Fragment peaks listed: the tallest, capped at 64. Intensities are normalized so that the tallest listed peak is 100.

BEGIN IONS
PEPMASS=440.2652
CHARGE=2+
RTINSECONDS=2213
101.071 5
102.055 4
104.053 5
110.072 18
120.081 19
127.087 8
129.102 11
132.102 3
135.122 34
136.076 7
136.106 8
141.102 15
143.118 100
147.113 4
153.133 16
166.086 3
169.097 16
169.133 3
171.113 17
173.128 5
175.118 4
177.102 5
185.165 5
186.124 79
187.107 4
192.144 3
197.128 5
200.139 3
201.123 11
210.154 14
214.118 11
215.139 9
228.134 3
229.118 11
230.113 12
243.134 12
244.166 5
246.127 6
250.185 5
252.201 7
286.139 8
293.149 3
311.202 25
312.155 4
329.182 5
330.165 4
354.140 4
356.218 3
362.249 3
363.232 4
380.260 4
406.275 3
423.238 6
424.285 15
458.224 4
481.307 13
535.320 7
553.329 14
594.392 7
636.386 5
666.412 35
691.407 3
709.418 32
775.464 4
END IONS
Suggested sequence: NVLELTGK(+6)
Match confidence: secure
Calculated mass: 878.5169 Da
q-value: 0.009
Source protein: Glutamine amidotransferase-like class 1 domain-containing protein 3, mitochondrial (Gatd3, Q9D172)
Protein positions: 259-266
Order not fixed by the main ion series: N1-V2
Ion assignments: a2+ at 186.124; y6+ at 666.412; y1-H2O+ at 135.122; y3+ at 311.202; y1+ at 153.133; y4+ at 424.285; y2+ at 210.154; y5+ at 553.329; b2+ at 214.118; y1-NH3+ at 136.106; y5-H2O+ at 535.320; Imm-E at 102.055; int(LEL) at 356.218; y4-H2O+ at 406.275; y2-H2O+ at 192.144

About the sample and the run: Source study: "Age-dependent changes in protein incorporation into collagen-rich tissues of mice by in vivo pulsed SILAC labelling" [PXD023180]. Organism: Mus musculus. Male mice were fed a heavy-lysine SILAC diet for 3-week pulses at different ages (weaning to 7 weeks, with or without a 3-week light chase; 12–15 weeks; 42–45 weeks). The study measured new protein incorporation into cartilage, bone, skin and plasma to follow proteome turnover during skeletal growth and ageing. The protein sample was treated with trypsin for digestion. Fragmentation by HCD.